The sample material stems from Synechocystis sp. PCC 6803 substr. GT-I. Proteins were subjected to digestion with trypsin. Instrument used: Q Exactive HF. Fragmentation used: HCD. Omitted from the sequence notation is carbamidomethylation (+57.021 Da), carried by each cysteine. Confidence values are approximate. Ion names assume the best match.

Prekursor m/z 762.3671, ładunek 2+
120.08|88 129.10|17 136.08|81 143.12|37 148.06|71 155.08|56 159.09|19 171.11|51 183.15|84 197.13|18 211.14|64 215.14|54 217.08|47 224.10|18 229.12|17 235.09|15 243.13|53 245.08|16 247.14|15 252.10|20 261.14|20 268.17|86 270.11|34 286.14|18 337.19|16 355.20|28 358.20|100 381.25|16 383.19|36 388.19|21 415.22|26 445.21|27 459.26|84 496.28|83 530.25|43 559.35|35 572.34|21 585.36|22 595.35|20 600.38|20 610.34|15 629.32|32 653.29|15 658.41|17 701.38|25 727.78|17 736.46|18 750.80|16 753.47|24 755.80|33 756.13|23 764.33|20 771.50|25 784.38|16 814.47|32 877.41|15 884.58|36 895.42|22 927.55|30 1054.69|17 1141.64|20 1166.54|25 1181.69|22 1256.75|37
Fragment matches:
148.06  y(1) +E
261.14  y(2) +L
358.20  y(3) +P
415.22  y(4) +G
530.25  y(5) +N[Deamidated]
629.32  y(6) +V
243.13  b(2) +EI
895.42  b(8)
1166.54  b(11) +VN[Deamidated]G
388.19  b(3)-H2O
445.21  b(4)-H2O
764.33  b(7)-H2O
877.41  b(8)-H2O
215.14  a(2)
268.17  GPL internal
270.11  N[Deamidated]GP internal
286.14  N[Deamidated]GL internal
383.19  N[Deamidated]GPL internal
120.08  F immonium
136.08  Y immonium
Possible identities: {"EIYGFN[Deamidated]GLVN[Deamidated]GPLE": "95%"}
Mods: deamidation on N6 and deamidation on N10; Monoisotopic mass: 1522.7191 Da; Share of listed intensity explained: 41%; Neutral mass: 1522.720 Da; Stretches of unproven order: E1-I2, Y3-L8